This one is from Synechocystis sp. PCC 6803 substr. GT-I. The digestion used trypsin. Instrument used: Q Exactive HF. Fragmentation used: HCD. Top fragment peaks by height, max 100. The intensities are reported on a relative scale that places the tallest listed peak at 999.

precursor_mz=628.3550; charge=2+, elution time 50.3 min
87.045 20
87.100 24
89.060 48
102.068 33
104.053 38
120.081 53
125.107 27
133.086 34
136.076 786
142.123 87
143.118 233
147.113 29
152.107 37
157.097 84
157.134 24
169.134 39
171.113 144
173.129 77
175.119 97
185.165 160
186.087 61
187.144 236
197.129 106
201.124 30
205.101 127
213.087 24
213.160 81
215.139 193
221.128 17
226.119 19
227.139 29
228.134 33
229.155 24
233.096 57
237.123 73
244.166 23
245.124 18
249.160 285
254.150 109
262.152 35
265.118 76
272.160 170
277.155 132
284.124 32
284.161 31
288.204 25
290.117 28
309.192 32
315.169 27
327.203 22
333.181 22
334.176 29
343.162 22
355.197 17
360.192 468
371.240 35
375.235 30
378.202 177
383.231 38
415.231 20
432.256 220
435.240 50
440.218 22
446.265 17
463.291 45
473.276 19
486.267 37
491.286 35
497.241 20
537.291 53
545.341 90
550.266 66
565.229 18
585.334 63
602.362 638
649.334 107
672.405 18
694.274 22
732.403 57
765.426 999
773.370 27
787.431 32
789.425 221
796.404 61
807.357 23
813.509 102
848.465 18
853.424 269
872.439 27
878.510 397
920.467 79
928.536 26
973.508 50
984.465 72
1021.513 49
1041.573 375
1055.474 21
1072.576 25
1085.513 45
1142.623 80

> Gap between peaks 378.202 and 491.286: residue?
Observed difference: 113.084. Matching residue: leucine or isoleucine (L/I). Residue mass: 113.084.

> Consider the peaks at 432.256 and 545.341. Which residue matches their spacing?
Gap: 113.085 | Match: leucine or isoleucine (L/I) | Residue mass: 113.084

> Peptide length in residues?
Its length is 11 residues.

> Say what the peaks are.
175.119 y1, 262.152 y2, 375.235 y3, 432.256 y4, 545.341 y5, 602.362 y6, 765.426 y7, 878.510 y8, 1041.573 y9, 1142.623 y10, 215.139 b2, 378.202 b3, 491.286 b4, 245.124 y2-NH3, 415.231 y4-NH3, 585.334 y6-NH3, 197.129 b2-H2O, 360.192 b3-H2O, 473.276 b4-H2O, 187.144 a2, 463.291 a4, 143.118 GI-CO internal, 171.113 GI internal, 173.129 LS-CO internal, 201.124 LS internal, 228.134 GIG internal, 237.123 TY-CO internal, 249.160 YL-CO internal, 265.118 TY internal, 277.155 YL internal, 334.176 LYG internal, 440.218 YLY internal, 497.241 YLYG internal, 136.076 immonium Y

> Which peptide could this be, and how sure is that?
LTYLYGIGLSR (0.99)

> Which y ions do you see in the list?
y1, y2, y3, y4, y5, y6, y7, y8, y9 and y10.

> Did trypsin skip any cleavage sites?
Missed cleavages: none.